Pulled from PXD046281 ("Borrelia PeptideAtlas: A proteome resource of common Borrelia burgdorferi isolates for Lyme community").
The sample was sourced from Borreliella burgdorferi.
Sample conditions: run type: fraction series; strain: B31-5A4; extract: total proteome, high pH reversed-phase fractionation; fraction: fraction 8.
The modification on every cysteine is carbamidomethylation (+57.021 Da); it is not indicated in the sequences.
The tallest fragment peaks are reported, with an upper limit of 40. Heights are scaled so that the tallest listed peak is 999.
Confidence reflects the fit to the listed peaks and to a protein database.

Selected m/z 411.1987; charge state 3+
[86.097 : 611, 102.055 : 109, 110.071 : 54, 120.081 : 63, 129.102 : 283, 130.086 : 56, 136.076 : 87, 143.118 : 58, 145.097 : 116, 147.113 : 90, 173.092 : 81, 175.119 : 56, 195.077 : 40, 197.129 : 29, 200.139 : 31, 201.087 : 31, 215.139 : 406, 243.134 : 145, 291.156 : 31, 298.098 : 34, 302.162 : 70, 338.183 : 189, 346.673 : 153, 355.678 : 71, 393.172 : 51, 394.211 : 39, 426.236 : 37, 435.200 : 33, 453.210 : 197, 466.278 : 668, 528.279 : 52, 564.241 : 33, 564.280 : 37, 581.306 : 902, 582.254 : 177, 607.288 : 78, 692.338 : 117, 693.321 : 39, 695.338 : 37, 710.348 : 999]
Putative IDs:
1. YGW(ox)VN(deam)EKYR	favoured
2. YGW(ox)VEN(deam)KYR	outside chance
Peaks accounted for under the best match:
102.055	imm(E)
136.076	imm(Y)
175.119	y1
338.183	y2
346.673	y5-H2O(2+)
355.678	y5(2+)
466.278	y3
692.338	y5-H2O
693.321	y5-NH3
710.348	y5